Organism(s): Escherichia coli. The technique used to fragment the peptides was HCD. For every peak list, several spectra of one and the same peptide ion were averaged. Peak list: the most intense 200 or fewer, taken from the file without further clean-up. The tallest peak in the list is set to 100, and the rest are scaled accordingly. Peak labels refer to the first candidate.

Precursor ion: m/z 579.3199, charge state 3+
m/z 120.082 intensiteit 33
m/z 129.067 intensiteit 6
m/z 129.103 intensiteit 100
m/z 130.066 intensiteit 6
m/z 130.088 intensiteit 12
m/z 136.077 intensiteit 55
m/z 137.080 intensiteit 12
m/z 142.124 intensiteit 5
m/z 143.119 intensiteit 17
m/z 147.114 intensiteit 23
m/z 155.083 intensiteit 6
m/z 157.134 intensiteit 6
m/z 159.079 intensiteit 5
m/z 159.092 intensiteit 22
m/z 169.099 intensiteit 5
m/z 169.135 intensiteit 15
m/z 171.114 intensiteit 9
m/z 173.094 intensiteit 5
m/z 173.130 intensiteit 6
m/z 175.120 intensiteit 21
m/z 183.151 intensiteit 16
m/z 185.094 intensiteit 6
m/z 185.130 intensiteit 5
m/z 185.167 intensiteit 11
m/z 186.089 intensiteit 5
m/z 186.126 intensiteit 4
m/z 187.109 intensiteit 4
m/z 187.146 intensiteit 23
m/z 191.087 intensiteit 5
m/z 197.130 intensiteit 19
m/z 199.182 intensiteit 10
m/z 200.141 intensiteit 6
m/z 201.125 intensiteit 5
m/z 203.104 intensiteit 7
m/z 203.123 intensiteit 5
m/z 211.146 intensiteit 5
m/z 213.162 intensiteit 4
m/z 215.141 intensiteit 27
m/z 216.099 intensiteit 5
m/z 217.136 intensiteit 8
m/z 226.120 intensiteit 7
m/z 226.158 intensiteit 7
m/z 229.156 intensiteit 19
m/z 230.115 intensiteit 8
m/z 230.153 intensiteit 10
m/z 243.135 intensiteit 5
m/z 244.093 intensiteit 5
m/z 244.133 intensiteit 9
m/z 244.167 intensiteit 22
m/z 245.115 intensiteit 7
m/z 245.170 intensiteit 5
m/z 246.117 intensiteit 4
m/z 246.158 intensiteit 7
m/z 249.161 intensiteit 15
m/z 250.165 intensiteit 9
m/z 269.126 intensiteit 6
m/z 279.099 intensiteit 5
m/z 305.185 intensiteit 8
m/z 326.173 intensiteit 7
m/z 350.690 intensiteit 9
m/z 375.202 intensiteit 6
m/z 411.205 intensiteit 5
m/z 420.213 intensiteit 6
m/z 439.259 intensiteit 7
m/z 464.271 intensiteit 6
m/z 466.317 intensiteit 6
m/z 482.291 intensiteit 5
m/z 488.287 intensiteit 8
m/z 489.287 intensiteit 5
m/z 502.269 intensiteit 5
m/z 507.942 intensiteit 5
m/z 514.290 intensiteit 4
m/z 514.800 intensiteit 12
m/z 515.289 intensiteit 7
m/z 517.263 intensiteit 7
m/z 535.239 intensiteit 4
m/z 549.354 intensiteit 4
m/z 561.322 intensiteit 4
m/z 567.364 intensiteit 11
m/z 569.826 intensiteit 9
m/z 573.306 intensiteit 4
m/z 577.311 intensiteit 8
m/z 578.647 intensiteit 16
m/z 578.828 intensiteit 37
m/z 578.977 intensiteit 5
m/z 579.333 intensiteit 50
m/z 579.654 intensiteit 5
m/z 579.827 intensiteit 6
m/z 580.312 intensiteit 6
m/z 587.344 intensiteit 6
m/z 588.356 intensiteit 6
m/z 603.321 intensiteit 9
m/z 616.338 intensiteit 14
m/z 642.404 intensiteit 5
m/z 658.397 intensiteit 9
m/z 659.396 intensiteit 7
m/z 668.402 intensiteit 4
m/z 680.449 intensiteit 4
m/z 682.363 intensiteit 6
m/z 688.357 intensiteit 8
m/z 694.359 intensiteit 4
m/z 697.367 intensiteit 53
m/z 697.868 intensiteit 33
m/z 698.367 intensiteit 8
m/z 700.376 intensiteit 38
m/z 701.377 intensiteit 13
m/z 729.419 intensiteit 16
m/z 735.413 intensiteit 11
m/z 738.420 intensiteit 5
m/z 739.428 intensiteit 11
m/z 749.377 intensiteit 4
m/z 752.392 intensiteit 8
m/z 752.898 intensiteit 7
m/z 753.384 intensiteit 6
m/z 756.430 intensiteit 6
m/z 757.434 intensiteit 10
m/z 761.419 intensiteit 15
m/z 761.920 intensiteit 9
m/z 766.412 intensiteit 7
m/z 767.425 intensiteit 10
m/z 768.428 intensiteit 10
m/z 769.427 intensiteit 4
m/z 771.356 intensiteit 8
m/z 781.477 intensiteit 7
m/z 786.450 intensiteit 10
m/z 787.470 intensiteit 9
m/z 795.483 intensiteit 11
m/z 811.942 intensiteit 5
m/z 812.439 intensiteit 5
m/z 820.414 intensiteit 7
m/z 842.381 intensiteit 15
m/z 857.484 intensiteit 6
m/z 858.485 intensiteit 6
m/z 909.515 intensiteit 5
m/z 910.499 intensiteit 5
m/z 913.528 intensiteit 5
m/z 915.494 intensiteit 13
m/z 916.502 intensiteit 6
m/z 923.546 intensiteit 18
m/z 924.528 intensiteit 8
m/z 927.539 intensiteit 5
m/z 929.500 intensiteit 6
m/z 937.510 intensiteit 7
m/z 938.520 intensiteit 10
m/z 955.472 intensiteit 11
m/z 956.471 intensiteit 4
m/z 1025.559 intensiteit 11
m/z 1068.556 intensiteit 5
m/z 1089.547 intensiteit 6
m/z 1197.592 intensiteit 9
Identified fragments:
147.114  y1
305.185  y3
420.213  y4
771.356  y7
955.472  y9
1068.556  y10
1197.592  y11
697.367  y13^2+
761.419  y14^2+
507.942  y14^3+
811.942  y15^2+
215.141  b2
668.402  b6
129.103  y1-H2O
130.088  y1-NH3
200.141  y2-H2O
201.125  y2-NH3
688.357  y13-H2O^2+
197.130  b2-H2O
187.146  a2
579.333  precursor^3+
326.173  int. PVE
439.259  int. PVEL
697.868  y13^2+ M+1
698.367  y13^2+ M+2
761.920  y14^2+ M+1
812.439  y15^2+ M+1
956.471  y9 M+1
Call: LTKPVELIATLDDSAK + a sodium ion in place of a proton (+21.982 Da) (site open)
Reliability: 0.99
Organism: Escherichia coli